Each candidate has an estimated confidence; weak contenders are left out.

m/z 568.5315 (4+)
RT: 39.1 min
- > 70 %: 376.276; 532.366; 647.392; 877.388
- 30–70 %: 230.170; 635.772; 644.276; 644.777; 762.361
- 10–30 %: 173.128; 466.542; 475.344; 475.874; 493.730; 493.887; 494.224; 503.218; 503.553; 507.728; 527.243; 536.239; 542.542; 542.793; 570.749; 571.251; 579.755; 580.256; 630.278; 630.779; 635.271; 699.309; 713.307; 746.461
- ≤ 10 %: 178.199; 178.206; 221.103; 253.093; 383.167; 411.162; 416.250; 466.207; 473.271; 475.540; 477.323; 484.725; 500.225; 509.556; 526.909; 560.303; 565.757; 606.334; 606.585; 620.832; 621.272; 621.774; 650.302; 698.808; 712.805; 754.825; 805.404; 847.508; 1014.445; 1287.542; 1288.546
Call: [TMT6plex]-WGSSDDHGSEHTVDGVK[TMT6plex]
How sure: near certain, 99%
PTMs: a TMT 6/10/11-plex tag on the N-terminus and a TMT 6/10/11-plex tag on K17
Elemental formula: C91[13C]8H149N25[15N]2O34
Backbone bonds with an ion: 15 of 16
Precursor neutral mass: 2270.097 Da
Termini: one end was not made by the enzyme
Peaks accounted for:
376.276  y1
475.344  y2
532.366  y3
647.392  y4
746.461  y5
847.508  y6
416.250  b1
473.271  b2
560.303  b3
762.361  b5
877.388  b6
1014.445  b7
507.728  b7(2+)
536.239  b8(2+)
579.755  b9(2+)
1287.542  b10
644.276  b10(2+)
712.805  b11(2+)
475.540  b11(3+)
570.749  b9-H2O(2+)
635.271  b10-H2O(2+)
253.093  int(DH)
411.162  int(HGSE)
230.170  whole tag
571.251  b9-H2O(2+)+i
580.256  b9(2+)+i
635.772  b10-H2O(2+)+i
644.777  b10(2+)+i
713.307  b11(2+)+i
1288.546  b10+i

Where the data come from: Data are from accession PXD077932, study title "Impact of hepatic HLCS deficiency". Organism of origin: Mus musculus. Sample conditions: run type: fraction series; material: liver; genotype: Hlcs floxed; time: 24 h fasted; tmt mix: eGFP-injected control and iCre-injected Hlcs liver knockout; fraction: 16. Enzyme used for proteolysis: trypsin. Mass spectrometer Orbitrap Fusion Lumos, fragmentation HCD.